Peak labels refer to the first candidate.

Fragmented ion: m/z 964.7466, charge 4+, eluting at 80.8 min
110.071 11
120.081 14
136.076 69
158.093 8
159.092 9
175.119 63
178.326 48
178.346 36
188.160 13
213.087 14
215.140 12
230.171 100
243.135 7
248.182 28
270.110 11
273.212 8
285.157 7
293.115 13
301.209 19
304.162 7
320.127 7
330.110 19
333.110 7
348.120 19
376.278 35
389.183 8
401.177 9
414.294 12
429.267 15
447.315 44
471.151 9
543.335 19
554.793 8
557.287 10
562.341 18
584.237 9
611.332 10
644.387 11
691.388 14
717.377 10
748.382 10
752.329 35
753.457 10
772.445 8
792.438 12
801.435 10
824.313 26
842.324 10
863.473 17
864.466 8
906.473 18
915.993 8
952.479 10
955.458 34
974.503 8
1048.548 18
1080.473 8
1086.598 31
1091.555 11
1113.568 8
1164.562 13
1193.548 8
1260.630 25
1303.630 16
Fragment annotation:
376.278	y1
447.315	y2
562.341	y3
691.388	y4
792.438	y5
863.473	y6
301.209	b1
414.294	b2
543.335	b3
644.387	b4
772.445	b5
974.503	y7-NH3
1086.598	y8-H2O
1113.568	b8-CH4SO
1303.630	b18-NH3²⁺
273.212	a1
230.171	whole tag
Plausible peptides:
#1 [TMT6plex]-ALETQM[Oxidation]EEMK[TMT6plex]TQLEELEDELQATEDAK[TMT6plex] - fair, 65%
#2 [TMT6plex]-ALETQMEEM[Oxidation]K[TMT6plex]TQLEELEDELQATEDAK[TMT6plex] - speculative, 20%
Protein: Myosin-11 (MYH11, P35749) | Position in protein: 1536-1562

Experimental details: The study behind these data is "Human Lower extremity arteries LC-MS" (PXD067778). The sample was obtained from Homo sapiens. The study screens proteins in lower extremity arteries from patients with type 2 diabetes and from non-diabetic controls to find therapeutic targets for diabetic vascular complications. Three diabetic and three control artery samples, obtained at amputation, were labelled with a 6-plex TMT and measured together in repeated injections. Conditions of this sample: material: lower extremity artery. Digestion: trypsin. Spectra were acquired by HCD fragmentation; the instrument was TripleTOF 5600.